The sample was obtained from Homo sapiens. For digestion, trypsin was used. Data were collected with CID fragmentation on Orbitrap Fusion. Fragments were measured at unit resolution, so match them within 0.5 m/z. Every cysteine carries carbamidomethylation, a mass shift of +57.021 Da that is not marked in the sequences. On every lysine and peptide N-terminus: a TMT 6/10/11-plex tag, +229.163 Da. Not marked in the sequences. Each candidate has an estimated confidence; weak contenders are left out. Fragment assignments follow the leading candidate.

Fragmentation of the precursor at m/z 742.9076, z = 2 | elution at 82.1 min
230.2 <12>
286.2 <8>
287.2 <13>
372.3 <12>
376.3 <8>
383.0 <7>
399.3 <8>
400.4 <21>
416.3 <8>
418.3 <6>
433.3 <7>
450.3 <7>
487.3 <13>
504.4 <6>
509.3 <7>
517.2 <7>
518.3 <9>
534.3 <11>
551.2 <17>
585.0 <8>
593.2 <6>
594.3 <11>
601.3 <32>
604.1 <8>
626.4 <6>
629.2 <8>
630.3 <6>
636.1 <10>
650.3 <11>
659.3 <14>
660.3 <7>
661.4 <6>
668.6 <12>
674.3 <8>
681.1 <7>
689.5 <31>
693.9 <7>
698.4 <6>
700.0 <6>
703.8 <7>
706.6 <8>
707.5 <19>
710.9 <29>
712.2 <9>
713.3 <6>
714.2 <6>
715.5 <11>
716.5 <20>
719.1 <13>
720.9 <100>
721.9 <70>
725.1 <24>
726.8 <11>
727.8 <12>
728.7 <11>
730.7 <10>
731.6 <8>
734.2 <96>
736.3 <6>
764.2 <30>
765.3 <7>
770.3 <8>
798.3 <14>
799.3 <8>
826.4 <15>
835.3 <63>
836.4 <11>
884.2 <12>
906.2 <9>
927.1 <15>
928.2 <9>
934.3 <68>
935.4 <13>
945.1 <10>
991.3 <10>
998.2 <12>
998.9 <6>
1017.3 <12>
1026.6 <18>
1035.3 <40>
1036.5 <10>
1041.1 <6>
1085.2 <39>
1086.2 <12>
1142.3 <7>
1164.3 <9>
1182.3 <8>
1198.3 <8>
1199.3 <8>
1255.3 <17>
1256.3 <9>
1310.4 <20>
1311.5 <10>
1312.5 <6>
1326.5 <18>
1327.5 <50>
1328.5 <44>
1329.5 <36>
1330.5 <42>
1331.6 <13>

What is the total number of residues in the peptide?
Residue count: 11.

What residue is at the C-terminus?
R, arginine.

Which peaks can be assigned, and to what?
287.2 = b1; 372.3 = a2; 450.3 = y3; 487.3 = b3; 551.2 = y4; 601.3 = b4; 650.3 = y5; 720.9 = y6; 734.2 = parent-H2O++; 736.3 = a5; 764.2 = b5; 765.3 = b5 isotope; 835.3 = b6; 836.4 = b6 isotope; 884.2 = y7; 934.3 = b7; 935.4 = b7 isotope; 998.2 = y8; 1035.3 = b8; 1085.2 = y9; 1086.2 = y9 isotope; 1182.3 = b9; 1198.3 = y10; 1199.3 = y10 isotope; 1310.4 = b10; 1311.5 = b10 isotope

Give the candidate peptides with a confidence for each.
* GLSNYAVTFQR (very strong, 99%)

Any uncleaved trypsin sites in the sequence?
Count: 0.

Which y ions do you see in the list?
y3, y4, y5, y6, y7, y8, y9 and y10.

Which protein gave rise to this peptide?
Roundabout homolog 2 (ROBO2, Q9HCK4), residues 889 to 899.

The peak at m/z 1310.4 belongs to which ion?
That peak, m/z 1310.4, is b10: the first 10 residues (GLSNYAVTFQ), charge 1+.